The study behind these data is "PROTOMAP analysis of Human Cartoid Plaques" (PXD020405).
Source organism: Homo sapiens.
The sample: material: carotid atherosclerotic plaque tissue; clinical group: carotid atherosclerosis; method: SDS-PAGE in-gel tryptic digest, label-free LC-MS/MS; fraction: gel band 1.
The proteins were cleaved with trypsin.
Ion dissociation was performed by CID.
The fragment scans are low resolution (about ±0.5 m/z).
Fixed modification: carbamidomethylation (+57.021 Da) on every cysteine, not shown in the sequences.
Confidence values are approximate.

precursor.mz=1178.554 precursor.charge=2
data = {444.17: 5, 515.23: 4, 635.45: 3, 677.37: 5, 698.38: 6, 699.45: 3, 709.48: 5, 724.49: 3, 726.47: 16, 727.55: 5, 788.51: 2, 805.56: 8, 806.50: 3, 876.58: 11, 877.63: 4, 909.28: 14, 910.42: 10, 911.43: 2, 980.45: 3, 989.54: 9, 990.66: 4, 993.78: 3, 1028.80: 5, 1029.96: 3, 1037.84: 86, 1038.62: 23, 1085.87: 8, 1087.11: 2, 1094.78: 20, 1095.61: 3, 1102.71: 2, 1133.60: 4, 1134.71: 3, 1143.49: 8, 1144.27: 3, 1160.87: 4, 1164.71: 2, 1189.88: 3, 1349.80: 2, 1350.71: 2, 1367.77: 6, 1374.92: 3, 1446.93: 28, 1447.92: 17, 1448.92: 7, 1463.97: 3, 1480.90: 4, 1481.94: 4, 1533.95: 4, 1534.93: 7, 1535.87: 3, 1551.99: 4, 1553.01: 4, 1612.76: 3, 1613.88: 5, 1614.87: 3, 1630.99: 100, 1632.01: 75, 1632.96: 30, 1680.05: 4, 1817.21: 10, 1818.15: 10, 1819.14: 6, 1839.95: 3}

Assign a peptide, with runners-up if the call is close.
APNPCWPSPCSLLAQCSVSPK
Confidence: 99%

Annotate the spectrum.
677.37 y6, 698.38 a6, 709.48 b6-NH3, 726.47 b6, 727.55 b6 13C, 788.51 y7-NH3, 876.58 y8, 877.63 y8 13C, 909.28 y16++, 989.54 b9-H2O or y9, 1037.84 y18++, 1085.87 y19-H2O++, 1094.78 y19++, 1102.71 y10, 1143.49 y20++, 1189.88 y11, 1367.77 b12, 1446.93 y13, 1447.92 y13 13C, 1480.90 b13, 1481.94 b13 13C, 1534.93 b14-NH3, 1535.87 b14-NH3 13C, 1551.99 b14, 1553.01 b14 13C, 1613.88 y15-NH3, 1614.87 y15-NH3 13C, 1630.99 y15, 1632.01 y15 13C, 1680.05 b15, 1817.21 y16, 1818.15 y16 13C, 1839.95 b16

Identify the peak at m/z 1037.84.
The identity of the m/z 1037.84 peak is y18++: the last 18 residues (PCWPSPCSLLAQCSVSPK), charge 2+.